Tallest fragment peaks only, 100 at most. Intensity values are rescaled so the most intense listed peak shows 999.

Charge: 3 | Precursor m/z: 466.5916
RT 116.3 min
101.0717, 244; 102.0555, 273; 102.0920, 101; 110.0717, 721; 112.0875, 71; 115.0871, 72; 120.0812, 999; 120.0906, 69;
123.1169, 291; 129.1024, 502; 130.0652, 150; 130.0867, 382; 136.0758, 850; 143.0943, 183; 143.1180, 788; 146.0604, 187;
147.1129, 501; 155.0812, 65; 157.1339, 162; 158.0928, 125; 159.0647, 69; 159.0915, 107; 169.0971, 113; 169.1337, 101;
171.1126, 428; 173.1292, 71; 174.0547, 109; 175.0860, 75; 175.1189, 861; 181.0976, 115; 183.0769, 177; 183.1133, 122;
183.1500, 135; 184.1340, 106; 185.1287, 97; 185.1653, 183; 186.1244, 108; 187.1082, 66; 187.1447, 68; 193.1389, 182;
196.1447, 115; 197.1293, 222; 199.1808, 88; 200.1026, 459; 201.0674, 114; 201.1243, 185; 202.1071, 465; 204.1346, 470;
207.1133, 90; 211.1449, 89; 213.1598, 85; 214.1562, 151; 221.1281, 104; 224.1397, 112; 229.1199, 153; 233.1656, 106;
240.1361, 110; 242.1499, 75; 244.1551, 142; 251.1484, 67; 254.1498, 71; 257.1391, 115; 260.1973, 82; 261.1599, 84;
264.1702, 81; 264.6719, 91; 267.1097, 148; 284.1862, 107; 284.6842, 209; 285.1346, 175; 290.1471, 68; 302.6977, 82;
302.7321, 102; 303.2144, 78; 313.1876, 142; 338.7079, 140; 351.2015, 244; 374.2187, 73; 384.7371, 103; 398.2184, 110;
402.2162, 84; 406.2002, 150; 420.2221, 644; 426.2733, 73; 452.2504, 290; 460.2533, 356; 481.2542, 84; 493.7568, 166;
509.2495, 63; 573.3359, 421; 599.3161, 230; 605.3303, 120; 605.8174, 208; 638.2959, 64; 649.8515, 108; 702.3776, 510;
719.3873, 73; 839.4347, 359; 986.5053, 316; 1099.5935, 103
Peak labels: 101.0717 is imm Q, 102.0555 is imm E, 110.0717 is imm H, 112.0875 is imm R-NH3, 120.0812 is imm F, 143.1180 is a2, 158.0928 is y1-NH3, 171.1126 is b2, 175.1189 is y1, 290.1471 is y2, 313.1876 is int(AQL), 398.2184 is int(LFH), 420.2221 is y7^2+, 460.2533 is y4, 493.7568 is y8^2+, 573.3359 is y5, 605.8174 is y10-NH3^2+, 649.8515 is y11^2+, 702.3776 is y6, 839.4347 is y7, 986.5053 is y8, 1099.5935 is y9
Rank 1: VAQLFHELGIDR
Est. probability: 0.99
Lower-ranked matches: none
Error: +4.8 ppm | Matched intensity: 40% | Bond coverage: 10 of 11 | Protein: Mitochondrial sorting homolog (mspn-1, P54815) | Protein's organism: Caenorhabditis elegans | Order not fixed by the main ion series: G9-I10

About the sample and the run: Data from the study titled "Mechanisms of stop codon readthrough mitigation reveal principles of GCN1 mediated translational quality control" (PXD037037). The study's record names Caenorhabditis elegans and Homo sapiens. Proteolytic enzyme: trypsin. Data were collected with HCD fragmentation on Q Exactive HF.